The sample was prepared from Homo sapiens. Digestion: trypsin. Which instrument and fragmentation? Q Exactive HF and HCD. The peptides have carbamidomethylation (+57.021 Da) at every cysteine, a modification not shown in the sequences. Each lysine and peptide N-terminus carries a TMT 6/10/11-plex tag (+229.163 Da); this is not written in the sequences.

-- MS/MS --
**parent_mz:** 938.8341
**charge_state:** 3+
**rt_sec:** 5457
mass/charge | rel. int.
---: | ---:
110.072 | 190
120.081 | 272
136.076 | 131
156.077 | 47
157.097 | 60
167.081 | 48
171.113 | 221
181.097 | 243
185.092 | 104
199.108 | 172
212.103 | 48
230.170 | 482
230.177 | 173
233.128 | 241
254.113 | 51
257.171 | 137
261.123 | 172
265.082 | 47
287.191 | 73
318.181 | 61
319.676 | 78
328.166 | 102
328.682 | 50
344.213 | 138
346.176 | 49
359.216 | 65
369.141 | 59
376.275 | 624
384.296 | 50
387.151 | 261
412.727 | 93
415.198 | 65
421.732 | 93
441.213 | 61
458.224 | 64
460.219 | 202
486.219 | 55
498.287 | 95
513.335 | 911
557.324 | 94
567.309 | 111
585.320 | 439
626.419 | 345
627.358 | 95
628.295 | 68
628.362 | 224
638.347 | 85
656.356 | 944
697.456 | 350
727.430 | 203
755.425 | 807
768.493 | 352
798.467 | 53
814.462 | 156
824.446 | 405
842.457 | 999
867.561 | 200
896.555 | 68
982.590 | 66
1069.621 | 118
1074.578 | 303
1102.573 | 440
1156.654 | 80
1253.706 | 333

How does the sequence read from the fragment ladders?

With m/z 938.8341 and charge 3+, the precursor has a neutral mass of 2813.480 Da.

y series, read from the C-terminus, beginning at water plus a proton (19.018):
y1 376.275: +357.257 = K(+229.16)
y2 513.335: +137.060 = H
y3 626.419: +113.084 = L/I
y4 697.456: +71.037 = A
y5 768.493: +71.037 = A
y6 867.561: +99.068 = V
y7 982.590: +115.029 = D
y8 1069.621: +87.031 = S
y9 1156.654: +87.033 = S
y10 1253.706: +97.052 = P
From the last y ion to the whole peptide (MH+): 1560.78 = a gap (residues unknown)

The b series goes from the N-terminus, and its starting value is a proton (1.007):
b1 287.191: +286.184 = G with the terminal +229.16
b2 344.213: +57.022 = G
b4 498.287: +154.074 = a gap, perhaps G + P
b5 585.320: +87.033 = S
b6 656.356: +71.036 = A
b7 755.425: +99.069 = V
b8 842.457: +87.032 = S
b10 1102.573: +260.116 = a gap, perhaps L/I + M(+15.99), or P + Y

b 1102.573 plus y 1253.706 differs from the neutral mass plus two protons by 459.22 = a gap (residues unknown)

The steps fix GG<154.074>SAVS<260.116><459.22>PSSDVAALHK, where a mass stands for residues that they leave open. L = Leu or Ile.

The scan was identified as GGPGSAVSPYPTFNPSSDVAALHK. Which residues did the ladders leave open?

Gap 154.074 -> PG (154.074)
Gap 260.116 -> PY (260.116)
Gap 459.22 -> PTFN (459.212)
Calculated mass 2813.475 Da; observed 2813.480 Da.

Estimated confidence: very high, 99%
Marked peaks: 376.28 y1 +K; 513.34 y2 +H; 257.17 y2^2; 626.42 y3 +L; 697.46 y4 +A; 768.49 y5 +A; 867.56 y6 +V; 982.59 y7 +D; 1069.62 y8 +S; 1156.65 y9 +S; 1253.71 y10 +P; 627.36 y10^2; 287.19 b1 +G; 344.21 b2 +G; 498.29 b4 +PG; 585.32 b5 +S; 656.36 b6 +A; 755.43 b7 +V; 842.46 b8 +S; 1102.57 b10 +PY; 567.31 b5-H2O; 638.35 b6-H2O; 824.45 b8-H2O; 557.32 a5; 628.36 a6; 727.43 a7; 814.46 a8; 1074.58 a10; 157.10 internal-SP-CO; 167.08 internal-SP-H2O; 171.11 internal-AV; 181.10 internal-PT-H2O; 185.09 internal-SP; 199.11 internal-PT; 212.10 internal-NP; 233.13 internal-PY-CO; 261.12 internal-PY; 328.17 internal-PTF-H2O; 346.18 internal-PTF; 387.15 internal-PSSD; 460.22 internal-PTFN; 486.22 internal-PSSDV; 110.07 imm(H); 120.08 imm(F); 136.08 imm(Y); 230.17 intact tag